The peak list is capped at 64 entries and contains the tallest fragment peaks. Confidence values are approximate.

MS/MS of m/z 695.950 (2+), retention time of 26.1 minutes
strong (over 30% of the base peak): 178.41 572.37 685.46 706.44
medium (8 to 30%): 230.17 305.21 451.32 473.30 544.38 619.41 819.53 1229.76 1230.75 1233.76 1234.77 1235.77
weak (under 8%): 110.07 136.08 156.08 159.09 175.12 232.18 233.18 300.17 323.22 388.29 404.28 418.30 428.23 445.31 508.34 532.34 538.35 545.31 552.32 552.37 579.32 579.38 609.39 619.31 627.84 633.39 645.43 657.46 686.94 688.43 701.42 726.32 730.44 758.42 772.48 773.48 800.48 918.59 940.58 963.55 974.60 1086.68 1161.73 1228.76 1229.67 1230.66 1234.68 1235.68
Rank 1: [+304.2071]-PAVLPGTK[+304.2071]
Reliability: highly likely, 90%
Other contenders: nothing close
Modifications: a TMTpro tag on the N-terminus and a TMTpro tag on K8; Bonds covered: 6 of 7; Residues whose order the peaks leave open: P1-A2
Assigned peaks:
| m/z | ion |
|---|---|
| 451.32 | y_1 |
| 552.37 | y_2 |
| 609.39 | y_3 |
| 706.44 | y_4 |
| 819.53 | y_5 |
| 918.59 | y_6 |
| 473.30 | b_2 |
| 572.37 | b_3 |
| 685.46 | b_4 |
| 940.58 | b_7 |
| 688.43 | y_4-H2O |
| 445.31 | a_2 |
| 544.38 | a_3 |
| 657.46 | a_4 |
| 686.94 | p-H2O++ |
| 305.21 | intact tag |

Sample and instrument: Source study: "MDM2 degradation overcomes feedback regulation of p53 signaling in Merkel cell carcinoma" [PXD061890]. The sample originates from Homo sapiens. Digested with trypsin. Tandem mass spectra were obtained on Orbitrap Fusion Lumos by means of HCD fragmentation.